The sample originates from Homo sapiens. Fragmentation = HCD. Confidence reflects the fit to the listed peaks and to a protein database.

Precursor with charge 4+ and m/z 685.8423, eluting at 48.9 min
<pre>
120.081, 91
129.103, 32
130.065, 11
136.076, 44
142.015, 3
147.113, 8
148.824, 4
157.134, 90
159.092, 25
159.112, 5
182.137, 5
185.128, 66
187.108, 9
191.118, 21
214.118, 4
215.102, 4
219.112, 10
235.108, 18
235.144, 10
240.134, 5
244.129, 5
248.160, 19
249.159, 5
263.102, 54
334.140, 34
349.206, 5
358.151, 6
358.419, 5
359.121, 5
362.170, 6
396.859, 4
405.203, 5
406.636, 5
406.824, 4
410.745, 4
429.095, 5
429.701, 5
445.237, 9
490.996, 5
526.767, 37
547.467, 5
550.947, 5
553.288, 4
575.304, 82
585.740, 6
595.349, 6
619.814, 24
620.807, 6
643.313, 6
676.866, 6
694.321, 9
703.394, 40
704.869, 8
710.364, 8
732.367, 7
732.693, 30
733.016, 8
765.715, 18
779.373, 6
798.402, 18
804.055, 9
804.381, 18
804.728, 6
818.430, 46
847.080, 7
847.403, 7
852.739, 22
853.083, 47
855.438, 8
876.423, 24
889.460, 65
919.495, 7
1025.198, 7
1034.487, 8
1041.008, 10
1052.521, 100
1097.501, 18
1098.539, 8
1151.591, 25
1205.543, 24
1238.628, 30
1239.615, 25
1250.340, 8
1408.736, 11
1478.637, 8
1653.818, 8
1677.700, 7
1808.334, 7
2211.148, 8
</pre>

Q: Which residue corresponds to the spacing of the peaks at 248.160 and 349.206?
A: Spacing 101.046 -> threonine (T), residue mass 101.048.

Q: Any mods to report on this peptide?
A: Modifications to report: none.

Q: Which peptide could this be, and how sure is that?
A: LAFDVNDEKNWGLSVYADKPETTK
Certainty: confident, 99%

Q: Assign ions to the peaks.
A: 120.08 is immonium F | 129.10 is y1-H2O+ | 136.08 is immonium Y | 147.11 is y1+ | 157.13 is a2+ | 159.09 is immonium W | 159.11 is internal SV-CO | 185.13 is b2+ | 187.11 is internal SV | 191.12 is internal AF-CO | 214.12 is internal VN | 215.10 is internal DV | 219.11 is internal AF | 235.11 is internal YA | 244.13 is internal DK | 248.16 is y2+ | 263.10 is internal FD | 334.14 is internal AFD | 349.21 is y3+ | 358.15 is internal NWG | 359.12 is internal NDE | 362.17 is internal FDV | 445.24 is y8++ | 526.77 is y9++ | 575.30 is y5+ | 619.81 is y11++ | 643.31 is b6-NH3+ | 703.39 is y6+ | 704.87 is y13++ | 732.37 is y19+++ | 818.43 is y7+ | 852.74 is y22+++ | 876.42 is y23+++ | 889.46 is y8+ | 1041.01 is y18++ | 1052.52 is y9+ | 1151.59 is y10+ | 1238.63 is y11+ | 1408.74 is y13+

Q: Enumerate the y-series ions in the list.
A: y1, y2, y3, y5, y6, y7, y8, y9, y10, y11, y13, y18, y19, y22 and y23.

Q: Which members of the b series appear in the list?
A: b2.